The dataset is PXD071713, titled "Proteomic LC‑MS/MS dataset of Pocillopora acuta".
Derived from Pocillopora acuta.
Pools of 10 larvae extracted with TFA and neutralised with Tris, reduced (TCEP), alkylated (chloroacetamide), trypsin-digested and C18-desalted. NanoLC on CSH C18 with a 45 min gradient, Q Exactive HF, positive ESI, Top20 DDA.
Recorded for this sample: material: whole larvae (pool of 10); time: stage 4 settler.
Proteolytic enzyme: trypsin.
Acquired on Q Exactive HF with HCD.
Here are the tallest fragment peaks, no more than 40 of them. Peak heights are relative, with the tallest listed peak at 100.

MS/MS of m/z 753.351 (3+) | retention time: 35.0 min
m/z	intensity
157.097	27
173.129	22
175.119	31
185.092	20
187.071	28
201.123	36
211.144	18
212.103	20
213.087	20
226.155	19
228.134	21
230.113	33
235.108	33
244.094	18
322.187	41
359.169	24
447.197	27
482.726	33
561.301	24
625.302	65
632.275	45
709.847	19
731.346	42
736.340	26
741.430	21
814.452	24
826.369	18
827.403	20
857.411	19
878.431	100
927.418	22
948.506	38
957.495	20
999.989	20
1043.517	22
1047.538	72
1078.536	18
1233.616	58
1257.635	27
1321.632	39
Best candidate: GEYTGSASIAGGESLFVANHQY 90%
PTMs: none
Elemental formula: C99H144N26O35
Theoretical neutral mass: 2257.0287 Da
Intensity explained: 26%
Bonds covered: 7 of 21
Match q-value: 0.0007
Protein match: Fructose-bisphosphate aldolase (pdam_00014194, A0A3M6V532)
Residues the ladder does not order: G1-E2, Y3-A10, G11-E13, S14-L15, A18-N19, H20-Y22
Marked peaks: y_3 at 447.197; y_5 at 632.275; y_6 at 731.346; y_7 at 878.431; y_9 at 1078.536; y_12 at 1321.632; b_2 at 187.071; GGE internal at 244.094